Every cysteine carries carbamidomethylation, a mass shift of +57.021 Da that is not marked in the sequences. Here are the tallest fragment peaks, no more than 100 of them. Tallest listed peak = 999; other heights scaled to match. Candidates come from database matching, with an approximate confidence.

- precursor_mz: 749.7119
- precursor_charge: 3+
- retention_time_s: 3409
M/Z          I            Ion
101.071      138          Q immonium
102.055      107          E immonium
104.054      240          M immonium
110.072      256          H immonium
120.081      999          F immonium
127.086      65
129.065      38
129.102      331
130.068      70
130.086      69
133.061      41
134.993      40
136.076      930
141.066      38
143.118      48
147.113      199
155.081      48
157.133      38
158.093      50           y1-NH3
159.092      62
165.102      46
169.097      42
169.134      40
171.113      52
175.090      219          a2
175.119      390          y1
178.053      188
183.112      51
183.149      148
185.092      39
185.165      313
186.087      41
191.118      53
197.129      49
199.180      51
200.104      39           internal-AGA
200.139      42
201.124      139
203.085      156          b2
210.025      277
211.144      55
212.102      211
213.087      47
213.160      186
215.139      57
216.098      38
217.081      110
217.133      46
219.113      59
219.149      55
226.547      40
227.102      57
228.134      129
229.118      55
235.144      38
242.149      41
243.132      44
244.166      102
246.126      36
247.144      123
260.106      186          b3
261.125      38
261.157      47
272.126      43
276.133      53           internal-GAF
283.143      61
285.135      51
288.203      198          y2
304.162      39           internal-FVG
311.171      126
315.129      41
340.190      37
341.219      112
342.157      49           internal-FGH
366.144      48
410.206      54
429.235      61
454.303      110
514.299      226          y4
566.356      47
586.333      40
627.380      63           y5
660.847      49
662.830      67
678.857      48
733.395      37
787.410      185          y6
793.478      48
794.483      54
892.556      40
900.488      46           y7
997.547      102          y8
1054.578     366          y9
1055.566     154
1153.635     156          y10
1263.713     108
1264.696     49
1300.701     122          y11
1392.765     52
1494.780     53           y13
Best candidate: MAGAFQFGHFVGPICLPELR (confidence 0.99)
Chemical formula: C104H155N27O25S2
Monoisotopic mass: 2246.1129 Da
Error: +0.4 ppm
Observed mass: 2246.114 Da
Order taken from the database: M1-A2, A4-F7, G8-H9, P17-E18

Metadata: In terms of species, the sample is from Homo sapiens. The sample: material: ejaculated spermatozoa. The proteins underwent trypsin digestion. Which fragmentation method? HCD.